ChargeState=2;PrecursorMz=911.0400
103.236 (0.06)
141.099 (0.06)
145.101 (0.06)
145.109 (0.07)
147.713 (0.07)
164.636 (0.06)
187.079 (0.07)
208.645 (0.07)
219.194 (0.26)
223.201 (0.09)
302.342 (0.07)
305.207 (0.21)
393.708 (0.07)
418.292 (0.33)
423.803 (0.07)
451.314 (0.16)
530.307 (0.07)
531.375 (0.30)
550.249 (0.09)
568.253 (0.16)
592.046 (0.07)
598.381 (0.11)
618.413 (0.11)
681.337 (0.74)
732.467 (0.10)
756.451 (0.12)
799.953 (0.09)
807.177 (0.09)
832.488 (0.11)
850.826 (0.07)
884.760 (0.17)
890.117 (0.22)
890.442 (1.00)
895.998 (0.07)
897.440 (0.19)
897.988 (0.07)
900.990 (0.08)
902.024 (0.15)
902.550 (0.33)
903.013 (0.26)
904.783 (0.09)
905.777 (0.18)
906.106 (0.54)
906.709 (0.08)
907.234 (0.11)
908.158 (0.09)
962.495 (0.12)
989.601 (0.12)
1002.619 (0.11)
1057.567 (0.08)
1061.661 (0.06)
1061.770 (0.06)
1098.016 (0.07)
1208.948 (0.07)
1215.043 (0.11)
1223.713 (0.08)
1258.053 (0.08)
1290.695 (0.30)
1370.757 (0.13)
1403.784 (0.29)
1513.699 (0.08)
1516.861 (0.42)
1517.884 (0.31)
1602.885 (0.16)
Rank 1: (itraq8)-LISNSGIAYFK(itraq8)
Match confidence: confident
Monoisotopic mass: 1820.0657 Da
Precursor error: -0.2 ppm
Cleavages seen: 7 of 10
Protein match: Large ribosomal subunit protein uL23m (PTTT1_LOCUS2500, A0A8J9S1T4)
Protein positions: 80-90
Stretches of unproven order: S5-I7, A8-Y9
What each peak is: 418.292 -> b1, 451.314 -> y1, 531.375 -> b2, 598.381 -> y2, 618.413 -> b3, 732.467 -> b4, 832.488 -> y4, 902.024 -> parent-H2O++, 989.601 -> b7, 1223.713 -> b9, 1290.695 -> y9, 1370.757 -> b10, 1403.784 -> y10

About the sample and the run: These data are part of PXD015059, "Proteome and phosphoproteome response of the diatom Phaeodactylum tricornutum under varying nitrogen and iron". The sample was taken from Phaeodactylum tricornutum. Sample details: material: cells. The sample was digested using trypsin. Instrument for these spectra: LTQ Orbitrap Velos.